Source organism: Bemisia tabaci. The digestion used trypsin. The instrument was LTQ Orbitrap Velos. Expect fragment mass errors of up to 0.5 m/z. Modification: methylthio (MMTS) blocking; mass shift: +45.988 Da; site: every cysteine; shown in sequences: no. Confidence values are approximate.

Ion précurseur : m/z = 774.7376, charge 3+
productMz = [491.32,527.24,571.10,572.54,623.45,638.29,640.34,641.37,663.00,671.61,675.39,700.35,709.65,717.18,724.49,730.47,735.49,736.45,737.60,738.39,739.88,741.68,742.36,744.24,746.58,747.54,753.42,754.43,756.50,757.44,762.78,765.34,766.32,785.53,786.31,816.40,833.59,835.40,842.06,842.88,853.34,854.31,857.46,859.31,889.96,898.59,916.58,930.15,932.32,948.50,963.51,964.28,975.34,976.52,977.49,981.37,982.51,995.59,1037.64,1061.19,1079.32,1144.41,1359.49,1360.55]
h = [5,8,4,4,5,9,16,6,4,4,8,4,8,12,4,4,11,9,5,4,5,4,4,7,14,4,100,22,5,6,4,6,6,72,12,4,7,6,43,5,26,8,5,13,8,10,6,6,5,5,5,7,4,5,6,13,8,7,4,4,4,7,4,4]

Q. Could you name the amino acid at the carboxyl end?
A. The residue is lysine (K).

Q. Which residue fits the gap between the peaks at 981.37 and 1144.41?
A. For a gap of 163.04, the match is tyrosine (Y), with residue mass 163.06.

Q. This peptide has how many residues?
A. Length: 20 residues.

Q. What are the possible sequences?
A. LADQVLIPLNTYQSQFNETK
Estimated confidence: secure

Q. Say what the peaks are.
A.
753.42 → b7
785.53 → y13^2
842.06 → y14^2
853.34 → y7
754.43 → b7 isotope
640.34 → b6
981.37 → y8
735.49 → b13^2 or b7-H2O
898.59 → y15^2
638.29 → y5
527.24 → b5
889.96 → y15-NH3^2 or y15-H2O^2
854.31 → y7 isotope
982.51 → y8 isotope
1144.41 → y9
641.37 → b6 isotope
835.40 → y7-H2O
916.58 → b16^2
766.32 → y6
963.51 → b9
1360.55 → y11 isotope
1359.49 → y11

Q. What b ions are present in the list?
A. b5, b6, b7, b9 and b16.